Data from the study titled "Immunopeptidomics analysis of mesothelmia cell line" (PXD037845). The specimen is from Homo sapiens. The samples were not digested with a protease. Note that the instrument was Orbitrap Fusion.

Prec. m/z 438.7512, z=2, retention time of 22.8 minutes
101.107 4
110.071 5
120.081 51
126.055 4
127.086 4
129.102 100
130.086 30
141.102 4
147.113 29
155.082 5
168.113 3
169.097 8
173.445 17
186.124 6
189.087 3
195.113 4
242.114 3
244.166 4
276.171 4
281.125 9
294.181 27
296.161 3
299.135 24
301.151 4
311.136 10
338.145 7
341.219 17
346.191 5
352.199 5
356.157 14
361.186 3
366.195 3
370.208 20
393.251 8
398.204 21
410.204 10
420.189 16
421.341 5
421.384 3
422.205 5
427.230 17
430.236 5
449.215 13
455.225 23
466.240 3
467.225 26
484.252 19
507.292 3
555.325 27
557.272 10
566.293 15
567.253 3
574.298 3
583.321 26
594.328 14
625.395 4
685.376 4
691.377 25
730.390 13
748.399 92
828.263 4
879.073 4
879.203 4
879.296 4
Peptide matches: {"KGPSNVFK": "99%"}
PTMs: none; Elemental formula: C40H65N11O11; Share of listed intensity explained: 75%; Cleavages seen: 7 of 7; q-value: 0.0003; From protein: Exosome RNA helicase MTR4 (MTREX, P42285); Species: Homo sapiens; Residues whose order the peaks leave open: none
Peak identities:
| m/z | ion |
|---|---|
| 147.11 | y1 +K |
| 294.18 | y2 +F |
| 393.25 | y3 +V |
| 507.29 | y4 +N |
| 594.33 | y5 +S |
| 691.38 | y6 +P |
| 346.19 | y6^2 |
| 748.40 | y7 +G |
| 186.12 | b2 +KG |
| 370.21 | b4 +PS |
| 484.25 | b5 +N |
| 583.32 | b6 +V |
| 730.39 | b7 +F |
| 129.10 | y1-H2O |
| 130.09 | y1-NH3 |
| 276.17 | y2-H2O |
| 168.11 | b2-H2O |
| 169.10 | b2-NH3 |
| 352.20 | b4-H2O |
| 466.24 | b5-H2O |
| 467.23 | b5-NH3 |
| 566.29 | b6-NH3 |
| 101.11 | a1 |
| 555.33 | a6 |
| 430.24 | precursor-NH3^2 |
| 127.09 | int(GP-CO) |
| 155.08 | int(GP) |
| 242.11 | int(GPS) |
| 281.13 | int(PSN-H2O) |
| 299.14 | int(PSN) |
| 301.15 | int(SNV) |
| 356.16 | int(GPSN) |
| 361.19 | int(NVF) |
| 398.20 | int(PSNV) |
| 120.08 | imm. F |